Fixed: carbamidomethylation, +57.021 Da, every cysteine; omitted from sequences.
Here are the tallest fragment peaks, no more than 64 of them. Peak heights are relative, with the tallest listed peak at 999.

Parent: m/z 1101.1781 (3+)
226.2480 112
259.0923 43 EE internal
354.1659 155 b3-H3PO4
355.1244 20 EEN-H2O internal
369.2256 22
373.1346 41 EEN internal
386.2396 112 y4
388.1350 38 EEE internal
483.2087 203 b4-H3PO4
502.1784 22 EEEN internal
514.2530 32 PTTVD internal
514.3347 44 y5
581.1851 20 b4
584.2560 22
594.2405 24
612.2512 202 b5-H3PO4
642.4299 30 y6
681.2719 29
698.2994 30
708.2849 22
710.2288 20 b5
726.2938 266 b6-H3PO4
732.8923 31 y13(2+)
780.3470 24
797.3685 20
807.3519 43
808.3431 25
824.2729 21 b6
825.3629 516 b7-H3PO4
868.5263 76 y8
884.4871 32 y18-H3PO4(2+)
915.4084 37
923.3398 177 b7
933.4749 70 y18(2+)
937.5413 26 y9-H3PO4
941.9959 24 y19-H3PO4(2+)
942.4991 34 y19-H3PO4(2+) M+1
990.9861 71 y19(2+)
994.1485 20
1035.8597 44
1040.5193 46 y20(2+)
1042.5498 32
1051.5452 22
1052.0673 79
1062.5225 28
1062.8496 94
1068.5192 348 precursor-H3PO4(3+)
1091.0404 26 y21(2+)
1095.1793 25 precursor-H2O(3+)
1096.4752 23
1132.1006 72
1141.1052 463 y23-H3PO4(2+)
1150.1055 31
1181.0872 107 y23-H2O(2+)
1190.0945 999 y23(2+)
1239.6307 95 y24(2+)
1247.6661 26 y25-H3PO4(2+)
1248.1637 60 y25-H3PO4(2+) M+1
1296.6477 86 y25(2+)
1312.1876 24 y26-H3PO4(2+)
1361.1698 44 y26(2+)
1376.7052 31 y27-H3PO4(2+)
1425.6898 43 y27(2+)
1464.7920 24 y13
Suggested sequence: (ac)-S(ph)IEEENVPTTVDSGAADTTVKS(ph)PEKKPAAK
Reliability: probable
Mods: acetylation on the N-terminus, phosphorylation on S1 and phosphorylation on S22; Chemical formula: C133H223N35O58P2; Theoretical neutral mass: 3300.5051 Da; Precursor mass error: +2.2 ppm; Cleavages seen: 14 of 29; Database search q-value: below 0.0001; Precursor neutral mass: 3300.512 Da

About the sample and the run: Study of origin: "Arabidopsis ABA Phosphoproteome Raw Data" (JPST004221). Organism: Arabidopsis thaliana. Sample details: strain: Col-0; genotype: wild type; material: root; treatment: abscisic acid (ABA); dose: 50 µM; time: 0 min; extract: phosphopeptide enrichment (HAMMOC). The peptides come from proteins digested with trypsin. The peptide ions were fragmented by HCD; the mass spectrometer was Q Exactive.